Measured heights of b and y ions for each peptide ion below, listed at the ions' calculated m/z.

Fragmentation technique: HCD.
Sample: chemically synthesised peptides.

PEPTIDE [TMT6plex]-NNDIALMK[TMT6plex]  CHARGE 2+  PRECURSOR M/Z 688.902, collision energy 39
344.2131 20 b1
376.2757 40 y1
458.2561 11 b2
507.3162 31 y2
573.2830 100 b3
620.4003 22 y3
686.3671 27 b4
691.4374 26 y4
757.4042 35 b5
804.5215 17 y5
870.4882 20 b6
919.5484 3 y6
1001.5287 6 b7
1033.5913 4 y7

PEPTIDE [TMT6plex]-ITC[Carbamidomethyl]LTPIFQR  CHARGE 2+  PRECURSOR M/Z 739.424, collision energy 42
175.1190 100 y1
303.1775 17 y2
343.2543 72 b1
444.3019 31 b2
450.2459 18 y3
563.3300 3 y4
604.3326 57 b3
660.3828 29 y5
717.4167 43 b4
761.4304 8 y6
818.4644 41 b5
874.5145 7 y7
1028.6012 6 b7
1034.5452 8 y8
1135.5929 17 y9
1303.7281 3 b9

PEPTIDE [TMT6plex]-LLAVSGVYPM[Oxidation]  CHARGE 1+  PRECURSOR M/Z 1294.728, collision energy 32
166.0532 1 y1
263.1060 17 y2
343.2543 15 b1
426.1693 7 y3
456.3383 26 b2
527.3754 57 b3
626.4438 56 b4
713.4759 30 b5
770.4974 66 b6
869.5658 100 b7
1032.6292 61 b8

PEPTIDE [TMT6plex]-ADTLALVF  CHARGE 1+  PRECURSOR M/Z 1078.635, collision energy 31
301.2073 5 b1
416.2343 23 b2
517.2819 25 b3
630.3660 44 b4
701.4031 100 b5
814.4872 80 b6
913.5556 36 b7

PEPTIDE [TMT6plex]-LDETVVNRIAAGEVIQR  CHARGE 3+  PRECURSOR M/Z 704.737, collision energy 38
175.1190 85 y1
303.1775 12 y2
343.2543 19 b1
416.2616 8 y3
458.2812 42 b2
515.3300 27 y4
556.8304 8 y10^2
578.8298 35 b8^2
587.3238 19 b3
613.8518 4 y11^2
635.3718 4 b9^2
644.3726 8 y5
663.3860 4 y12^2
670.8904 8 b10^2
688.3715 38 b4
701.3940 27 y6
706.4089 8 b11^2
712.9202 8 y13^2
734.9197 15 b12^2
763.4441 23 y14^2
772.4312 27 y7
787.4399 46 b5
799.4410 100 b13^2
827.9654 46 y15^2
843.4683 46 y8
848.9752 54 b14^2
885.4789 19 y16^2
886.5083 23 b6
905.5172 19 b15^2
956.5524 31 y9
969.5465 19 b16^2
1000.5513 8 b7

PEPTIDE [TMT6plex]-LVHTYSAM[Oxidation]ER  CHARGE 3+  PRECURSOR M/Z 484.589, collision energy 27
175.1190 19 y1
290.1944 99 b3^2
304.1616 3 y2
305.1367 3 y5^2
340.7183 100 b4^2
343.2543 9 b1
386.6683 7 y6^2
422.2499 23 b5^2
437.1922 9 y7^2
442.3227 74 b2
451.1969 4 y3
465.7660 11 b6^2
505.7216 4 y8^2
522.2341 19 y4
574.8022 7 b8^2
579.3816 53 b3
609.2661 91 y5
639.3235 6 b9^2
680.4293 6 b4
772.3294 51 y6
873.3771 26 y7

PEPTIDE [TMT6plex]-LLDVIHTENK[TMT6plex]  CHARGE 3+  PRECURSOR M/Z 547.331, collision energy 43
343.2543 12 b1
376.2757 20 y1
429.2375 4 y5^2
456.3383 8 b2
460.7920 2 b6^2
490.3187 19 y2
511.3158 2 b7^2
571.3653 100 b3
619.3613 17 y3
670.4337 50 b4
720.4089 28 y4
783.5178 23 b5
857.4678 4 y5

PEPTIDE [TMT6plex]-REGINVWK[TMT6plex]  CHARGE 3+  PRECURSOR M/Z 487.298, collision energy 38
193.6393 6 b1^2
258.1606 7 b2^2
281.6812 2 y2^2
286.6713 18 b3^2
343.2133 6 b4^2
376.2757 92 y1
400.2348 71 b5^2
449.7690 15 b6^2
515.3139 1 b2
542.8087 8 b7^2
562.3550 100 y2
572.3354 7 b3
661.4235 16 y3
685.4194 6 b4
775.4664 7 y4
799.4623 19 b5
898.5308 7 b6
945.5719 2 y6
1074.6145 1 y7
1084.6101 2 b7

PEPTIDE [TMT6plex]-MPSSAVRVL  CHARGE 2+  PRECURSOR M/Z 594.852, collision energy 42
132.1019 5 y1
231.1703 30 y2
361.2107 100 b1
387.2714 10 y3
414.7505 1 y8^2
458.2635 4 b2
479.7707 30 b7^2
486.3398 6 y4
529.3049 2 b8^2
545.2955 9 b3
557.3770 5 y5
632.3275 31 b4
644.4090 7 y6
703.3646 57 b5
731.4410 13 y7
802.4330 16 b6
828.4938 87 y8

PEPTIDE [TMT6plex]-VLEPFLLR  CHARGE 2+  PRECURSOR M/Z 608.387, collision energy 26
175.1190 55 y1
288.2030 3 y2
329.2386 42 b1
401.2871 3 y3
442.3227 16 b2
571.3653 100 b3
645.4083 93 y5
668.4180 2 b4
774.4509 14 y6
815.4865 32 b5
887.5349 52 y7
928.5705 45 b6
1041.6545 35 b7

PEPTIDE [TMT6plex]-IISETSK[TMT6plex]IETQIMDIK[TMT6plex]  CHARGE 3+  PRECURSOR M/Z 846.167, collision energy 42
343.2543 96 b1
376.2757 100 y1
456.3383 42 b2
489.3598 93 y2
543.3704 11 b3
604.3867 19 y3
609.3789 25 b7^2
665.9210 20 b8^2
672.4130 12 b4
730.4423 13 b9^2
735.4272 17 y4
773.4606 11 b5
780.9661 11 b10^2
844.9954 21 b11^2
848.5113 13 y5
933.0446 7 y12^2
976.5699 12 y6
1024.5712 9 b14^2
1077.6176 14 y7
1206.6602 12 y8

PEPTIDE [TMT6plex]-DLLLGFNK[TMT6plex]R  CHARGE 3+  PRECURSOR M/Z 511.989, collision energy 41
175.1190 44 y1
266.6920 5 y2^2
323.7135 3 y3^2
345.1971 63 b1
397.2477 3 y4^2
425.7585 8 y5^2
458.2812 89 b2
482.3005 13 y6^2
532.3768 2 y2
538.8425 12 y7^2
571.3653 100 b3
595.3846 45 y8^2
646.4198 3 y3
684.4493 24 b4
741.4708 38 b5
793.4882 3 y4
850.5096 21 y5
888.5392 5 b6
963.5937 16 y6
1002.5822 5 b7
1076.6777 4 y7

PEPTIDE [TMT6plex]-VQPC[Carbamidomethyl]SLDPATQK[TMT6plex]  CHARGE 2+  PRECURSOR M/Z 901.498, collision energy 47
329.2386 100 b1
376.2757 30 y1
457.2972 38 b2
504.3343 9 y2
605.3820 8 y3
676.4191 3 y4
714.3806 3 b4
773.4719 15 y5
801.4127 2 b5
888.4988 1 y6
1029.5237 2 b7